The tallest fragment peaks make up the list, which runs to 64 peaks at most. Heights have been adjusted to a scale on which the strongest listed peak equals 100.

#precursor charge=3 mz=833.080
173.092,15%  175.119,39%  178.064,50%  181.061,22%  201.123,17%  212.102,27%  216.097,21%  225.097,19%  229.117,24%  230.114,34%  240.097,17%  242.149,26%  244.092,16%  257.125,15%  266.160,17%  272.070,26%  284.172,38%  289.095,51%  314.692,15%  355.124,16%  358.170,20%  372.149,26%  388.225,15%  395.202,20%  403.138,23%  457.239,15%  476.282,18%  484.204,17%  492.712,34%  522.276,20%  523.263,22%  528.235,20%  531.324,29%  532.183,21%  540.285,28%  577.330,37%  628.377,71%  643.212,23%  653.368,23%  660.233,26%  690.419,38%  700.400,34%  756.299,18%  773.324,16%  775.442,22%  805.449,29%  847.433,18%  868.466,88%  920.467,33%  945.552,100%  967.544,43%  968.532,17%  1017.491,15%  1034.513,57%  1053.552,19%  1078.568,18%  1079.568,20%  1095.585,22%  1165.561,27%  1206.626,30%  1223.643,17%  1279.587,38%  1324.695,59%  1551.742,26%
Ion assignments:
* 284.172 = y_2 +HK
* 540.285 = y_4 +QQ
* 653.368 = y_5 +I
* 868.466 = y_7 +SQ
* 967.544 = y_8 +V
* 1095.585 = y_9 +Q
* 1223.643 = y_10 +Q
* 1324.695 = y_11 +T
* 289.095 = b_2 +C[Carbamidomethyl]Q
* 403.138 = b_3 +N
* 532.183 = b_4 +E
* 660.233 = b_5 +Q
* 773.324 = b_6 +L
* 266.160 = y_2-H2O
* 395.202 = y_3-NH3
* 522.276 = y_4-H2O
* 523.263 = y_4-NH3
* 1078.568 = y_9-NH3
* 1206.626 = y_10-NH3
* 272.070 = b_2-NH3
* 643.212 = b_5-NH3
* 756.299 = b_6-NH3
* 358.170 = int(TQQ)
* 372.149 = int(QNE)
* 457.239 = int(VTQQ)
* 1079.568 = y_9-NH3 iso1
Candidate peptides: {"C[Carbamidomethyl]QNEQLQTAVTQQVSQIQQHK picked at isotope +1": "90%"}
Modifications: carbamidomethylation on C1
Explained intensity: 40%
Backbone bonds with an ion: 13 of 20
Species: Homo sapiens

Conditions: This sample is of Homo sapiens origin. The sample: material: colon mucosa biopsy (sigmoid); clinical group: ulcerative colitis (non-inflamed tissue); method: nanoLC C18, Q Exactive Plus, positive DDA, label-free. Digestion: trypsin. Ion dissociation was performed by HCD.